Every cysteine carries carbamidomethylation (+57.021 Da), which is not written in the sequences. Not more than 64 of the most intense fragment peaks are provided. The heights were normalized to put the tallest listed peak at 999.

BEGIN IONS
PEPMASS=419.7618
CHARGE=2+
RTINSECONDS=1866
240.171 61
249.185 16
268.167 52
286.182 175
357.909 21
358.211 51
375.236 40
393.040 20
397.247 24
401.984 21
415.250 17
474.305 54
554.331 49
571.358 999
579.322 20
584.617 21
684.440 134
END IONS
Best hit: GPLPVK(+72.02)R 0.90
Mods: lactylation on K6
Chemical formula: C38H67N11O10
Mass error: +2.2 ppm
Share of listed intensity explained: 92%
Bonds covered: 4 of 6
Measured neutral mass: 837.509 Da
Residues the ladder does not order: G1-P2, K6-R7
Fragment annotation: 571.358 [y4], 286.182 [y4++], 684.440 [y5], 240.171 [a3], 474.305 [y3], 268.167 [b3], 358.211 [y2-NH3], 554.331 [y4-NH3], 375.236 [y2], 397.247 [int. PVK(+72.02)]

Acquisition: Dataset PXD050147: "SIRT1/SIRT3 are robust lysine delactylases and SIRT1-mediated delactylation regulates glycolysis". This sample is of Homo sapiens origin. Conditions of this sample: strain: HepG2; material: cells; health: hepatoblastoma; genotype: wild type; extract: lysine lactylation peptide enrichment (pan anti-Kla). Peptides were produced with trypsin as the protease. For these measurements the instrument was Q Exactive HF and fragmentation was done by HCD.